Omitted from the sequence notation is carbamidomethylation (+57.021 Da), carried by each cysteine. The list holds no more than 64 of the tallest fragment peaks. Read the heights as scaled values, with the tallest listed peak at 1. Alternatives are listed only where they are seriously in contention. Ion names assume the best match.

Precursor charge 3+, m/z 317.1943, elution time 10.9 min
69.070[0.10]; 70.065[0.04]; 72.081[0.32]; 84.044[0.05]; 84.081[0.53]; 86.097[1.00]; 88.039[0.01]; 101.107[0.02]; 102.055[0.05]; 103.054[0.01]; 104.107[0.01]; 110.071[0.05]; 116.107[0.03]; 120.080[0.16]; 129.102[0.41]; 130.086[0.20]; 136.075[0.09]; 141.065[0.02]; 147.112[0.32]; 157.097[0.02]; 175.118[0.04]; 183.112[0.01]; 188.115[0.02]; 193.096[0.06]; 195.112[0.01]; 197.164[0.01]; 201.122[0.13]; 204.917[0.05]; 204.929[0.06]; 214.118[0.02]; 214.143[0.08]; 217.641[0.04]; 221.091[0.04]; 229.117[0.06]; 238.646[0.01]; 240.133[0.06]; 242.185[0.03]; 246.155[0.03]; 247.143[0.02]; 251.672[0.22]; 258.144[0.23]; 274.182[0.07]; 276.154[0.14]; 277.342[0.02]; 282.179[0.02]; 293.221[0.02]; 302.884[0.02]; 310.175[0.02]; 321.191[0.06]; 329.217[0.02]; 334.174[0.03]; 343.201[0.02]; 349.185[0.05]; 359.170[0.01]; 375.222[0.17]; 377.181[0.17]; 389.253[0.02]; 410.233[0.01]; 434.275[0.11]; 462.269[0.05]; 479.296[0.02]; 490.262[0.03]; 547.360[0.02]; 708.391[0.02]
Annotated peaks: 72.08 [imm. V], 84.04 [imm. E-H2O], 84.08 [imm. K-NH3], 86.10 [imm. L/I], 101.11 [imm. K], 102.06 [imm. E], 129.10 [y1-H2O], 130.09 [y1-NH3], 136.08 [imm. Y], 147.11 [y1], 188.12 [y3++], 193.10 [int(GY-CO)], 201.12 [int(VE-CO)], 221.09 [int(GY)], 229.12 [int(VE)], 242.19 [b2], 258.14 [y2-H2O], 276.15 [y2], 282.18 [b3-NH3], 334.17 [int(GYI)], 349.19 [int(KGY)], 375.22 [y3], 410.23 [y7-NH3++], 434.28 [a4], 462.27 [b4], 708.39 [y6]
Candidate: IKGYIVEK
Chance of being right: 0.98
Other candidates: none found
Precursor error: -3.5 ppm
Matched intensity: 71%
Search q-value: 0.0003
Stretches of unproven order: I1-K2, G3-Y4

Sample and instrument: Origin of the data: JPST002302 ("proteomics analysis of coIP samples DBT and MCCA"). The sample was prepared from Mus musculus. Proteins were proteolysed with trypsin. Tandem mass spectra were obtained on Q Exactive by means of HCD fragmentation.